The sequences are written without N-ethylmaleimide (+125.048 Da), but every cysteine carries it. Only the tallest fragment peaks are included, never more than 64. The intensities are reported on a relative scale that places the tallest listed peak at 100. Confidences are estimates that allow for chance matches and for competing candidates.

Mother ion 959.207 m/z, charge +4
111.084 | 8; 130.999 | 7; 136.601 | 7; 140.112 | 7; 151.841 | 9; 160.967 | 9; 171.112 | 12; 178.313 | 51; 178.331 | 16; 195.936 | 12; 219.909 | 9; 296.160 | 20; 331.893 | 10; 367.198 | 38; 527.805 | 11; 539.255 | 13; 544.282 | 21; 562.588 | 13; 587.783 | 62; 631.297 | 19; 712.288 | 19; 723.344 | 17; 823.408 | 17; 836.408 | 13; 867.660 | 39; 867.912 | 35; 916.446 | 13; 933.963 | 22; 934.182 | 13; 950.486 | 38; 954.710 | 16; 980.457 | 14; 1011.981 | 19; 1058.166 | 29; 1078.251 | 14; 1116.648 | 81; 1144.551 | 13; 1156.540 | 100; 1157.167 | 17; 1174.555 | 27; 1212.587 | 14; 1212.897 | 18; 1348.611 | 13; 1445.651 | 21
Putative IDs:
1. TPPAPPTPPGQPHTTYQSFADLSPSSPPPHSN(+0.98)GSPGAR | probable
Modifications: deamidation on N32
Chemical formula: C169H249N47O56
Calculated monoisotopic mass: 3832.8081 Da
Matched intensity: 48%
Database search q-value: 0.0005
Measured neutral mass: 3832.799 Da
Order not shown by the fragments: T1-P2, P5-T7, P8-F19, A20-D21, L22-S23, P29-N32, G33-R38
Explained peaks:
111.084 | 8 <?>; 130.999 | 7 <?>; 136.601 | 7 <?>; 140.112 | 7 <?>; 151.841 | 9 <?>; 160.967 | 9 <?>; 171.112 | 12 <a_2>; 178.313 | 51 <?>; 178.331 | 16 <?>; 195.936 | 12 <?>; 219.909 | 9 <?>; 296.160 | 20 <b_3>; 331.893 | 10 <?>; 367.198 | 38 <b_4>; 527.805 | 11 <?>; 539.255 | 13 <y_11^2>; 544.282 | 21 <y_6>; 562.588 | 13 <?>; 587.783 | 62 <y_12^2>; 631.297 | 19 <y_13^2>; 712.288 | 19 <?>; 723.344 | 17 <y_15^2>; 823.408 | 17 <y_17^2>; 836.408 | 13 <?>; 867.660 | 39 <?>; 867.912 | 35 <?>; 916.446 | 13 <y_19^2>; 933.963 | 22 <?>; 934.182 | 13 <?>; 950.486 | 38 <?>; 954.710 | 16 <parent-H2O^4>; 980.457 | 14 <y_10>; 1011.981 | 19 <?>; 1058.166 | 29 <y_31^3>; 1078.251 | 14 <?>; 1116.648 | 81 <?>; 1144.551 | 13 <?>; 1156.540 | 100 <y_34^3>; 1157.167 | 17 <?>; 1174.555 | 27 <y_12>; 1212.587 | 14 <y_36^3>; 1212.897 | 18 <?>; 1348.611 | 13 <y_14>; 1445.651 | 21 <y_15>

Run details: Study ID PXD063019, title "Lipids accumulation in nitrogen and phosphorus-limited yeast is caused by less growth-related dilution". Species in the dataset: Yarrowia lipolytica and Rhodotorula toruloides. Conditions of this sample: strain: IFO0880; material: cells; method: label-free data-dependent acquisition, Orbitrap Fusion Lumos. Proteins were subjected to digestion with trypsin. The peptide ions were fragmented by HCD.